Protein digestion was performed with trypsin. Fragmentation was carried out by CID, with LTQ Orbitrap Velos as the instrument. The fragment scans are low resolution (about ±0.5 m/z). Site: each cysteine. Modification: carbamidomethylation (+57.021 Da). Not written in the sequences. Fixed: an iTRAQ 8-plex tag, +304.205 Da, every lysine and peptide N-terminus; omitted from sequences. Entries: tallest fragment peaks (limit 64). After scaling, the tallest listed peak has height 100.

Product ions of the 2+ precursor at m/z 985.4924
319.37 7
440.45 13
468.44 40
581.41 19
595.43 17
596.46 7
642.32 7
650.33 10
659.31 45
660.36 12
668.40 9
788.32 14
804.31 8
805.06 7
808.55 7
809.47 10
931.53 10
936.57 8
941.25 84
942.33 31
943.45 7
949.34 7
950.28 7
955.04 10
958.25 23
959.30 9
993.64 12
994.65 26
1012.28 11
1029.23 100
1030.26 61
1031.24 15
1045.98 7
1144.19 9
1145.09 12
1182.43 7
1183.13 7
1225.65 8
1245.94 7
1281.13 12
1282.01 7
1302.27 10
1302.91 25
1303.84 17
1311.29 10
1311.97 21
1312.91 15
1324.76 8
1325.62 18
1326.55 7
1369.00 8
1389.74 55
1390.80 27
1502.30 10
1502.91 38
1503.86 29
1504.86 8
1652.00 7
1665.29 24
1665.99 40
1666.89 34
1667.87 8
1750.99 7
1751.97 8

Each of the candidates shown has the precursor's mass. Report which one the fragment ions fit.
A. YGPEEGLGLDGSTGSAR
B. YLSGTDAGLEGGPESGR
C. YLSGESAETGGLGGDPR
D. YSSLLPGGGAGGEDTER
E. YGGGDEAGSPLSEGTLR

Answer: B
Matched b and y ions stand at 2 for A, 19 for B, 11 for C, 4 for D and 3 for E.

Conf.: 99%
Matched peaks: 319.37 [y3]; 659.31 [y7]; 788.32 [y8]; 1029.23 [y11]; 1389.74 [y15]; 1502.91 [y16]; 468.44 [b1]; 581.41 [b2]; 668.40 [b3]; 941.25 [b6]; 1182.43 [b9]; 1311.97 [b10]; 1652.00 [b14]; 642.32 [y7-NH3]; 650.33 [b3-H2O]; 808.55 [b5-H2O]; 994.65 [b7-H2O]; 440.45 [a1]; 660.36 [y7 M+1]; 942.33 [b6 M+1]; 1030.26 [y11 M+1]; 1312.91 [b10 M+1]; 1390.80 [y15 M+1]; 1503.86 [y16 M+1]